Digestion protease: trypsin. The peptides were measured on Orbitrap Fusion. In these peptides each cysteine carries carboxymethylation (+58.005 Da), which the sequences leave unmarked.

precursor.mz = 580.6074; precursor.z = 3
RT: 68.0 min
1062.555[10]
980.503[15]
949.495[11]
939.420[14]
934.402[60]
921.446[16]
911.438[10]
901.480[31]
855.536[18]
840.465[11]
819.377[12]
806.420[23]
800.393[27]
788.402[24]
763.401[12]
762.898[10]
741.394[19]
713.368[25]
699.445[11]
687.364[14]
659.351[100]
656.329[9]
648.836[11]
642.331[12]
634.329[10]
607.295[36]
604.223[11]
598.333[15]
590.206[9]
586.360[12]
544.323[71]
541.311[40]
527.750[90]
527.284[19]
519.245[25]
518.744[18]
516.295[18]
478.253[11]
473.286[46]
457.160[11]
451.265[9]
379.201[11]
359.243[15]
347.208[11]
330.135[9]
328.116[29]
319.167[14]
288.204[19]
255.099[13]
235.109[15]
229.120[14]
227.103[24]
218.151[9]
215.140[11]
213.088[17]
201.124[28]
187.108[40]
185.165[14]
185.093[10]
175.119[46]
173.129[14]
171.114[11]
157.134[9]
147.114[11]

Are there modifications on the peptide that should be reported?
No modification to report.

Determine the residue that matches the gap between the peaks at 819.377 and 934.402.
Here the gap is 115.025, a match for aspartate (D) with its residue mass of 115.027.

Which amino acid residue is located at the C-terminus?
Arginine (R)

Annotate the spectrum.
y1 at 175.12, y2 at 288.20, y3 at 359.24, y4 at 473.29, y5 at 544.32, y6 at 659.35, y7 at 806.42, y8 at 921.45, y9^2 at 518.74, b3 at 347.21, b4 at 478.25, b5 at 607.30, b7 at 819.38, b8 at 934.40, y6-NH3 at 642.33, y7-H2O at 788.40, int(PD-CO) at 185.09, int(PD) at 213.09, int(EP) at 227.10, int(PDD) at 328.12, int(EPDD) at 457.16

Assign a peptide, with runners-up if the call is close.
KFAMEPDDFDANALR
Probability: 0.99

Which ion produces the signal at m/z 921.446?
At m/z 921.446: y8, corresponding to the last 8 residues (DFDANALR), charge 1+.

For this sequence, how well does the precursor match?
The computed m/z is 580.6068; the error is therefore +1.1 ppm.

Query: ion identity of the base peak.
The ion at m/z 659.351 is y6, corresponding to the last 6 residues (DANALR), charge 1+.